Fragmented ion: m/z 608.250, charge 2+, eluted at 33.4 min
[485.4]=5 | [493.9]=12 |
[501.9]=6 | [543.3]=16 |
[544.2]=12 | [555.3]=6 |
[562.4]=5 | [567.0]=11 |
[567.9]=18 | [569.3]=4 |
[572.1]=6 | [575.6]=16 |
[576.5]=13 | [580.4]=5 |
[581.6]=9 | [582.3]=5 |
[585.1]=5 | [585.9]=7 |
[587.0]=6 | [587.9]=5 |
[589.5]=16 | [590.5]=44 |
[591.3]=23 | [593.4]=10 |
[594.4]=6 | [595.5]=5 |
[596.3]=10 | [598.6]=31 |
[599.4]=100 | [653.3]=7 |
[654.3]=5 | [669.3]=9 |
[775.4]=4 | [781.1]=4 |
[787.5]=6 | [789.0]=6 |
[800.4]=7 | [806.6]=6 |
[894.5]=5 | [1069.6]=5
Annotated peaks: 493.9 [y7++] | 555.3 [y4] | 599.4 [p-H2O++] | 669.3 [y5] | 775.4 [b6] | 800.4 [y6] | 894.5 [a7]
Candidate: QTWMNNM(ox)M(ox)K
Match confidence: 0.65
Competing matches: QTWM(ox)NNM(ox)MK (0.20); QTWM(ox)NNMM(ox)K (0.10)
From protein: DNA topoisomerase 2-beta (TOP2B, Q02880)

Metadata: In terms of species, the sample is from Homo sapiens. Sample details: strain: HEK293 (protein source); material: recombinant deubiquitinated TOP2B protein, gel band; method: nano C18 LC-MS/MS, LTQ-Orbitrap Velos Pro, CID top-10. The peptides come from proteins digested with trypsin. MS2 fragmentation method: CID. Fragment tolerance: 0.5 m/z.